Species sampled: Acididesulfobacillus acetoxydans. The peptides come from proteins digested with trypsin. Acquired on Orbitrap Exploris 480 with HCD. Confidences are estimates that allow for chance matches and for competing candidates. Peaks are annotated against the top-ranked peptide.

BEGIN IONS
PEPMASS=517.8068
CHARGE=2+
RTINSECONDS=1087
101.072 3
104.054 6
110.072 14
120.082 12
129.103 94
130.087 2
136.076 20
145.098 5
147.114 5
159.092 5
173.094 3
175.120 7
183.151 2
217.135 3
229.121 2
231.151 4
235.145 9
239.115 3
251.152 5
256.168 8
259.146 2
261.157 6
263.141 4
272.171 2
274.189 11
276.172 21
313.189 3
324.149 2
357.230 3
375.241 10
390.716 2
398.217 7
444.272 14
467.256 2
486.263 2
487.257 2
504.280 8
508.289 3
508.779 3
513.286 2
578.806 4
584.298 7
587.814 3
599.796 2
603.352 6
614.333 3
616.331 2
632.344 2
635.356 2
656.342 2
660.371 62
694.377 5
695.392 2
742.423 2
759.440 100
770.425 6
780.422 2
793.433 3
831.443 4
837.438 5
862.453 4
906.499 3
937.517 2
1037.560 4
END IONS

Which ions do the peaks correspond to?
175.120  y1 +R
274.189  y2 +V
504.280  y4 +TE
603.352  y5 +V
660.371  y6 +G
759.440  y7 +V
444.272  y8^2 +K
276.172  b2 +FK
375.241  b3 +V
487.257  y4-17
259.146  b2-17
357.230  b3-18
229.121  internal EV
256.168  internal VGV
120.082  imm. F

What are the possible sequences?
FKVGVTEVR
Chance of being right: 99%